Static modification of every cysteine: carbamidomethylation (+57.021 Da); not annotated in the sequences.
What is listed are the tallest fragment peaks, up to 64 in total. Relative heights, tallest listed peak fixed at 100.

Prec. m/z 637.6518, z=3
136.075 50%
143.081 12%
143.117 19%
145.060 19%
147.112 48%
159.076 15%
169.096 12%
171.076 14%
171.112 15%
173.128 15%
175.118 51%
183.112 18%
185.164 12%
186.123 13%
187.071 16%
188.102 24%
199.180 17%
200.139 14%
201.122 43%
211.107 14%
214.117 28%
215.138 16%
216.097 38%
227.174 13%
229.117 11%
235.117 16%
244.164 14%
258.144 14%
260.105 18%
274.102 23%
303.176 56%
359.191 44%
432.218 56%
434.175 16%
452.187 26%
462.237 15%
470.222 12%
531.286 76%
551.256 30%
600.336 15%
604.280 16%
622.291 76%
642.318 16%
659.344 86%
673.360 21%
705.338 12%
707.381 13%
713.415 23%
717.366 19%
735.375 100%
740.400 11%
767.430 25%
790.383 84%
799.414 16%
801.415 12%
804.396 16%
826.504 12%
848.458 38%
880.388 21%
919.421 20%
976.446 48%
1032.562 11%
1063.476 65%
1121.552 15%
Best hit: EGHQVALLSGEMQVEQR [0.99]
Modified residues: none; Chemical formula: C79H131N25O28S; Matched intensity: 67%; Protein's organism: Sparus aurata; Precursor neutral mass: 1909.934 Da; Order not fixed by the main ion series: E1-G2, H3-Q4
Peak assignments: {"internal VA-28": 143.117, "internal SG": 145.060, "a2": 159.076, "internal VA": 171.112, "internal LS-28": 173.128, "y1": 175.118, "internal LS-18": 183.112, "b2": 187.071, "internal LL-28": 199.180, "internal LS": 201.122, "internal VE-18": 211.107, "internal LL": 227.174, "internal VE": 229.117, "internal LSG": 258.144, "internal MQ": 260.105, "internal SGE": 274.102, "y2": 303.176, "y3": 432.218, "b4-18": 434.175, "b4": 452.187, "y4": 531.286, "b5": 551.256, "b6-18": 604.280, "b6": 622.291, "y5-17": 642.318, "y5": 659.344, "a7": 707.381, "b7-18": 717.366, "b7": 735.375, "y6": 790.383, "b8": 848.458, "y7": 919.421, "y8": 976.446, "y9": 1063.476, "b11": 1121.552}

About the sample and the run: Source species: Sparus aurata. Sample conditions: material: skin mucus; treatment: hypoxia. Cleavage enzyme: trypsin. The spectra were recorded on Q Exactive.